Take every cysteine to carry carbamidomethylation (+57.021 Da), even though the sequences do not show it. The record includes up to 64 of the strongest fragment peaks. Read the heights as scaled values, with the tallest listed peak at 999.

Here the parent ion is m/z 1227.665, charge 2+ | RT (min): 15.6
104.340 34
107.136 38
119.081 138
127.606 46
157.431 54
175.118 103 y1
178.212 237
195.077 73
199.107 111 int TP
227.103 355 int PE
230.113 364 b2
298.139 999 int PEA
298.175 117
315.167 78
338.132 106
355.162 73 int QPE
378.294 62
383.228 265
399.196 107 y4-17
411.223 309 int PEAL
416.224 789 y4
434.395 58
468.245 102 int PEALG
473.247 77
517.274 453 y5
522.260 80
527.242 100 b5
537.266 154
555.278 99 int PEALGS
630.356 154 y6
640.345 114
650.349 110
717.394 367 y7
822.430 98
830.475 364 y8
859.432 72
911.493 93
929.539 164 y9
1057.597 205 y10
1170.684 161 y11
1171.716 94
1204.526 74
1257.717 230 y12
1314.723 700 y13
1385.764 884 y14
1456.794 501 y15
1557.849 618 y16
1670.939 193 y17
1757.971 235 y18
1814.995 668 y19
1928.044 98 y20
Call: TQPEALGSLTAAGSLQVLSLTPGSR - 99%
Mods: none; Elemental formula: C105H180N30O37; Share of listed intensity explained: 81%; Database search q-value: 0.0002; Measured neutral mass: 2453.315 Da; Order taken from the database: T1-Q2, P3-A5, P22-S24

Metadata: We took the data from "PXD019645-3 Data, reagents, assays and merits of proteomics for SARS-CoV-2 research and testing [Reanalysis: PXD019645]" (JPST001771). The study provides deep proteomes of cell line models used in SARS-CoV-2 research (Calu-3, Caco-2, ACE2-transfected A549, Vero E6) and follows proteome changes upon SARS-CoV-2 infection of Vero E6 cells. It also builds spectral libraries for DIA and PRM assays of viral proteins. Recorded for this sample: material: cells. The protease here was trypsin. Instrument | Orbitrap Fusion Lumos.